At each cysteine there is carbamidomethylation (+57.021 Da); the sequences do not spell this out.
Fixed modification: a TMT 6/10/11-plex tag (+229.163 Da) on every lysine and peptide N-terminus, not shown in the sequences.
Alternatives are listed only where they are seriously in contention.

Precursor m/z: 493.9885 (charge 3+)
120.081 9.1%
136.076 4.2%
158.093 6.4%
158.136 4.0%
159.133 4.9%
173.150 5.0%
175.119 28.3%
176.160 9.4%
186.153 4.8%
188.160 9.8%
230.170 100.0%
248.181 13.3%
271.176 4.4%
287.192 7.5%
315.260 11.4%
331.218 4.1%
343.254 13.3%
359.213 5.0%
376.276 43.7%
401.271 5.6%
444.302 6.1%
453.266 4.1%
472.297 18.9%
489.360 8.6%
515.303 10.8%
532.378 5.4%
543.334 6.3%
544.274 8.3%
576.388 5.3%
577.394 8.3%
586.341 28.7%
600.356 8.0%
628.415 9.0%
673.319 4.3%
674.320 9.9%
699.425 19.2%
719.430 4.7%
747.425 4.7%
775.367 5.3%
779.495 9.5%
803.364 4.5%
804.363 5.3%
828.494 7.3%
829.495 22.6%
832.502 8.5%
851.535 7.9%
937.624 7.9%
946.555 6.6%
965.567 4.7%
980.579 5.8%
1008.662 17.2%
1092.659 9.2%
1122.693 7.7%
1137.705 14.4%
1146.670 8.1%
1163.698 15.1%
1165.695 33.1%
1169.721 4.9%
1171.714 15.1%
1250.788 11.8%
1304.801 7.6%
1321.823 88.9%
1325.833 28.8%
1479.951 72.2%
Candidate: LEAGFKK, 0.99
Modifications: only the fixed ones; Monoisotopic mass: 1478.9429 Da; Precursor mass error: +0.5 ppm; Matched intensity: 38%; Measured neutral mass: 1478.944 Da
Peak annotations: immonium F (120.081), tag ion (230.170), a1 (315.260), b1 (343.254), y1 (376.276), a2 (444.302), b2 (472.297), b3 (543.334), b4 (600.356), a5 (719.430), b5 (747.425), y4 (937.624), y5 (1008.662), y6 (1137.705), precursor (1479.951)

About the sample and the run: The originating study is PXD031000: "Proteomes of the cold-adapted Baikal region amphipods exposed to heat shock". Sample conditions: organism: Eulimnogammarus cyaneus; material: whole body; mixed conditions: heat shock (24.6 °C, 24 h), control 6 °C before and after exposition, pooled reference. The protein sample was treated with trypsin for digestion. Which instrument? Q Exactive. Note that fragments of known charge are reported as if singly charged.